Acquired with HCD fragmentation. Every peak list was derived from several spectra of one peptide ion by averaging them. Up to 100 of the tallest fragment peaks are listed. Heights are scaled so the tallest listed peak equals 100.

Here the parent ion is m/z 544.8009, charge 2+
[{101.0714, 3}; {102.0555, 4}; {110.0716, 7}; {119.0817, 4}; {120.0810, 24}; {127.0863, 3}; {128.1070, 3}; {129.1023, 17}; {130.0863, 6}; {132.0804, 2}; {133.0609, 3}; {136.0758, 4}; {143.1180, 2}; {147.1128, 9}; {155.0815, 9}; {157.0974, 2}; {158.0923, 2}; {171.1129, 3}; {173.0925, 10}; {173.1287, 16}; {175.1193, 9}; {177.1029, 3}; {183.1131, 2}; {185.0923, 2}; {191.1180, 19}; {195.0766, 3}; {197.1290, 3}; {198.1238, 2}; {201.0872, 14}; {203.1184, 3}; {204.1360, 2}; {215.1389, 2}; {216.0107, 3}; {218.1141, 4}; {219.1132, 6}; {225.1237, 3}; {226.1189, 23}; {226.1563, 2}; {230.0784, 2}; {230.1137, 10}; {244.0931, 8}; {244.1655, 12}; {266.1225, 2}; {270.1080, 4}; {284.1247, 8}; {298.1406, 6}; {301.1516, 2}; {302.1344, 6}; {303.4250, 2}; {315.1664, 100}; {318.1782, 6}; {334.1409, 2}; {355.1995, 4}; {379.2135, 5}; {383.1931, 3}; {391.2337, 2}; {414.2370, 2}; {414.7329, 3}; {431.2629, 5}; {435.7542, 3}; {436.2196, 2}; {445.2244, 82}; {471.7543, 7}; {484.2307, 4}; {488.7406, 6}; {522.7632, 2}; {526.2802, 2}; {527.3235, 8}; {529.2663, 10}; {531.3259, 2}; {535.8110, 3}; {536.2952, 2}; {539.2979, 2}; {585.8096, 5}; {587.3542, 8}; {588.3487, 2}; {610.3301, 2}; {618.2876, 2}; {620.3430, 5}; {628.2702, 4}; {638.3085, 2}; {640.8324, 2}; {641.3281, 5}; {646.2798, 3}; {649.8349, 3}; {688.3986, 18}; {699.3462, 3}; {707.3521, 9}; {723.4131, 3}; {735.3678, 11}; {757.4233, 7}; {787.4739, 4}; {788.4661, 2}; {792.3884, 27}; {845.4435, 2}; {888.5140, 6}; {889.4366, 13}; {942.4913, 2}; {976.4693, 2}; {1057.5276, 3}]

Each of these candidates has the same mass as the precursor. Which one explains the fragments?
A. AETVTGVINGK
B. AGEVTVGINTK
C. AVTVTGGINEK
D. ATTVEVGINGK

Best fit: A

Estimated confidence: 99%
Peak assignments: 147.11 [y1] | 204.14 [y2] | 318.18 [y3] | 431.26 [y4] | 587.35 [y6] | 688.40 [y7] | 787.47 [y8] | 888.51 [y9] | 201.09 [b2] | 302.13 [b3] | 942.49 [b10] | 129.10 [y1-18] | 130.09 [y1-17] | 301.15 [y3-17] | 414.24 [y4-17] | 435.75 [y9-18^2+] | 284.12 [b3-18] | 383.19 [b4-18] | 173.09 [a2] | 536.30 [parent-17^2+] | 102.06 [immonium E] | 588.35 [y6 iso1] | 788.47 [y8 iso1]